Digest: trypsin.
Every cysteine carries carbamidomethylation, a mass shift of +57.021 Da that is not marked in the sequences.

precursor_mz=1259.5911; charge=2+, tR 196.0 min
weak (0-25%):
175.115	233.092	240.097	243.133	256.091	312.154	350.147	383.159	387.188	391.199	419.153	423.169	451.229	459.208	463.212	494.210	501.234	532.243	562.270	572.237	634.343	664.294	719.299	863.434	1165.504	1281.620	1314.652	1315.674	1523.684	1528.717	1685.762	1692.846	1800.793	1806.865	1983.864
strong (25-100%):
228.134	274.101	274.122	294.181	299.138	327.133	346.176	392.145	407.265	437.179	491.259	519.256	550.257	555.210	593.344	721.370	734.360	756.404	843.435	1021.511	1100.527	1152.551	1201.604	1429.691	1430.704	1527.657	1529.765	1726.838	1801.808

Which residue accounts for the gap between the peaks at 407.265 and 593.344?
Observed 186.079, residue mass 186.079, matched to tryptophan (W).

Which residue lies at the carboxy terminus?
Lysine (K).

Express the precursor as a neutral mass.
Neutral mass: 2517.168 Da; formula: (m/z − 1.00728) × 2.

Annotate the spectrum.
- y2, 294.181
- y3, 407.265
- y4, 593.344
- y5, 756.404
- y6, 843.435
- y8, 1100.527
- y9, 1201.604
- y10, 1314.652
- y11, 1429.691
- b2, 327.133
- a2, 299.138
- internal SGE-H2O, 256.091
- internal SGE, 274.101
- internal SGEI, 387.188
- internal INY, 391.199
- internal SYW, 437.179
- internal DLTE, 459.208
- y11 isotope, 1430.704

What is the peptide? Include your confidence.
YYSGEINYVDLTEQSYWLFK, near certain

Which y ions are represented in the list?
y2, y3, y4, y5, y6, y8, y9, y10 and y11.

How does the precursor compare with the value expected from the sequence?
-2.5 ppm, based on a calculated m/z of 1259.5943.

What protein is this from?
Cathepsin D (A01 family) (G4VEV6), residues 230 to 249 (shared; other genes: 1).

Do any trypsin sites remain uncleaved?
No, none.